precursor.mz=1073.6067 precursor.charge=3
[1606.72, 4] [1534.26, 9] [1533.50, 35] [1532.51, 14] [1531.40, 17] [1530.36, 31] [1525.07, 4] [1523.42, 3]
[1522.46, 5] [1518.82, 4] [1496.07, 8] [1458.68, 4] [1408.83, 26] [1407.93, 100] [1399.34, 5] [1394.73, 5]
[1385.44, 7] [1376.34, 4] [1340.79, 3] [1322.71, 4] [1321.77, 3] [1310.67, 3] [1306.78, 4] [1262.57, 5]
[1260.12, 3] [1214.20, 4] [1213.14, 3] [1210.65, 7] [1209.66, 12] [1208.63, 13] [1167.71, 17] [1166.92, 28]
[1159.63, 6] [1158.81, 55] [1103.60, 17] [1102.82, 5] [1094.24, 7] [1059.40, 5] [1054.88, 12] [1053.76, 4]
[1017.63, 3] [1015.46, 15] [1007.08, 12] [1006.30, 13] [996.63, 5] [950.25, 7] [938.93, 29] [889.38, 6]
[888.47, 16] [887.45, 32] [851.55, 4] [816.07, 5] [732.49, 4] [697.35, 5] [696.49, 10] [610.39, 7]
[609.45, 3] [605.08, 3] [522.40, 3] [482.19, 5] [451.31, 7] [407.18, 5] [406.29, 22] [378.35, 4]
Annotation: 451.31 is y1 +K(tmtpro), 522.40 is y2 +A, 609.45 is y3 +S, 696.49 is y4 +S, 1208.63 is y9, 1321.77 is y10 +L, 1102.82 is y19++, 1166.92 is y20++ +Q, 938.93 is y25+++, 406.29 is b1 +(tmtpro)-T, 887.45 is b6, 1015.46 is b7 +Q, 1306.78 is b10 +PPP, 816.07 is b13++ +RPA, 851.55 is b14++ +A, 1006.30 is b17++ +PVL, 1054.88 is b18++ +P, 996.63 is y17-H2O++, 378.35 is a1, 407.18 is b1 isotope, 697.35 is y4 isotope, 888.47 is b6 isotope
Peptide candidates:
  (tmtpro)-TPPTADQPPPRPAAPVLPTNTVSSAK(tmtpro), probability 99%
Modified residues: a TMTpro tag on the N-terminus and a TMTpro tag on K26; Error: +0.8 ppm; Bonds covered: 13 of 25; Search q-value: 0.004; Source protein: Myocardin-related transcription factor B (MRTFB, Q9ULH7); Protein positions: 234-259; Order not fixed by the main ion series: P2-D6, R11-A13, P15-V16, T19-V22

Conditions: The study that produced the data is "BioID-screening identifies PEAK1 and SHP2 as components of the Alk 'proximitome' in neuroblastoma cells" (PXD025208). This sample is of Homo sapiens origin. Conditions of this sample: strain: neuroblastoma cell line expressing inducible ALK-BirA*; material: cells; extract: streptavidin pull-down of biotinylated proteins. Protein cleavage by trypsin. Tandem mass spectra were obtained on Orbitrap Fusion Lumos by means of CID fragmentation. The fragment scans are low resolution (about ±0.5 m/z).